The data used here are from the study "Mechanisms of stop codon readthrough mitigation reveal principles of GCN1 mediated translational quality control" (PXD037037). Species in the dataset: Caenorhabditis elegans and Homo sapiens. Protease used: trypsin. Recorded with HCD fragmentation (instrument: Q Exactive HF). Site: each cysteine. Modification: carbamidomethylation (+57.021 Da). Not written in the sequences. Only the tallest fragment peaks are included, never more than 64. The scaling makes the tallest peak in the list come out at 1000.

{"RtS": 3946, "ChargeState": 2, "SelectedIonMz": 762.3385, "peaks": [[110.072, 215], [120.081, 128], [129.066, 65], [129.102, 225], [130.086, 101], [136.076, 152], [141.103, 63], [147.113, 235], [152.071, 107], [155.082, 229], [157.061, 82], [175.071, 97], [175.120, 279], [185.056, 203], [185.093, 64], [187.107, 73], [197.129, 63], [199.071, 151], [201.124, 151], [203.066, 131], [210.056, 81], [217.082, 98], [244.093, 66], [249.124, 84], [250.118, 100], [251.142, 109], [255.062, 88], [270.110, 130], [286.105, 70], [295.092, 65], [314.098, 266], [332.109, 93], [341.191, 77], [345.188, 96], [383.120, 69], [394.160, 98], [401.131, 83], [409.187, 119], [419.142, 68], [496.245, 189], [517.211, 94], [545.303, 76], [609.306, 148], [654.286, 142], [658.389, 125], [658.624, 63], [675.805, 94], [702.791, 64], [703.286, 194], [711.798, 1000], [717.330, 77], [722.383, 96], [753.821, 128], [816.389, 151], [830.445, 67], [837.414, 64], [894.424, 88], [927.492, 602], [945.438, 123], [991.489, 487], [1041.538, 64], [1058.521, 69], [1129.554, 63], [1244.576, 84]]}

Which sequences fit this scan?
1. DSESNPGDLSISM(+15.99)R	near certain

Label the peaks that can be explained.
- y(1), 175.120
- y(3), 409.187
- y(5), 609.306
- y(6), 722.383
- y(7), 837.414
- y(8), 894.424
- y(9), 991.489
- y(9)^2, 496.245
- b(2), 203.066
- b(3), 332.109
- b(4), 419.142
- y(3)-64, 345.188
- y(5)-64, 545.303
- y(6)-64, 658.389
- y(9)-64, 927.492
- y(10)-64, 1041.538
- b(2)-18, 185.056
- b(3)-18, 314.098
- b(4)-18, 401.131
- a(2), 175.071
- precursor-17^2, 753.821
- int. PGD, 270.110